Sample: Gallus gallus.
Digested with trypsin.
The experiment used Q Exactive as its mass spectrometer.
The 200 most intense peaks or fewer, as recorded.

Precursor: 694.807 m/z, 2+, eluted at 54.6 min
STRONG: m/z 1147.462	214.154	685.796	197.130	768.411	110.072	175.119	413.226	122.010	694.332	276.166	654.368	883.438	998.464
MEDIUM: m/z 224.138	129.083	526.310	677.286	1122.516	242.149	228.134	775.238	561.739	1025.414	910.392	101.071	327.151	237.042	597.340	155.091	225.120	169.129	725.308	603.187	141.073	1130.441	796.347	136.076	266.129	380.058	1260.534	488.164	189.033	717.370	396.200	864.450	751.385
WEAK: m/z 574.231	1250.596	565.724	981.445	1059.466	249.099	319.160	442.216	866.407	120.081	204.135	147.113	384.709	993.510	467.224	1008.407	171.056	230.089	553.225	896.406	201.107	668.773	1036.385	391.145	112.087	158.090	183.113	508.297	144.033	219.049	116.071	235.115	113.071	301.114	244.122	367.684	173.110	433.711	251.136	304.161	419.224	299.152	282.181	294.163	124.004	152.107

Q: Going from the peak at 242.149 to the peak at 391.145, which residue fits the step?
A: The distance between the peaks is 148.996, which fits the residue mass of cysteine (C) with methylthio (MMTS) blocking, 148.997.

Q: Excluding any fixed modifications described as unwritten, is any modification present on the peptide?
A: Yes, it is modified: methylthio (MMTS) blocking on C3.

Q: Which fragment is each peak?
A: a1 at 101.07; immonium H at 110.07; immonium R-NH3 at 112.09; y1-NH3 at 158.09; y1 at 175.12; a2 at 214.15; b2-H2O at 224.14; b2-NH3 at 225.12; b2 at 242.15; y2 at 276.17; internal-C[+45.9877]DD at 380.06; y7²⁺ at 384.71; b3 at 391.15; y3-NH3 at 396.20; y3 at 413.23; y8-NH3²⁺ at 433.71; y8²⁺ at 442.22; b4-H2O at 488.16; y4-H2O at 508.30; y4 at 526.31; y10-NH3²⁺ at 565.72; y10²⁺ at 574.23; y5 at 597.34; b5-H2O at 603.19; y6 at 654.37; precursor-H2O²⁺ at 685.80; y7-NH3 at 751.39; y7 at 768.41; b7-NH3 at 775.24; y8-NH3 at 866.41; y8 at 883.44; y9-NH3 at 981.45; y9 at 998.46; y10-NH3 at 1130.44; y10 at 1147.46; y11 at 1260.53

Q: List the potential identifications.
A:
- QLC[+45.9877]DDNGALHTR 99%

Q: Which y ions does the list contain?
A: y1, y2, y3, y4, y5, y6, y7, y8, y9, y10 and y11.

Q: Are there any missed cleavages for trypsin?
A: None were missed.

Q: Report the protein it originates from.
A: Vitamin D-binding protein (GC, A0A8V0XCT6), residues 364 to 375 (shared; other genes: 1).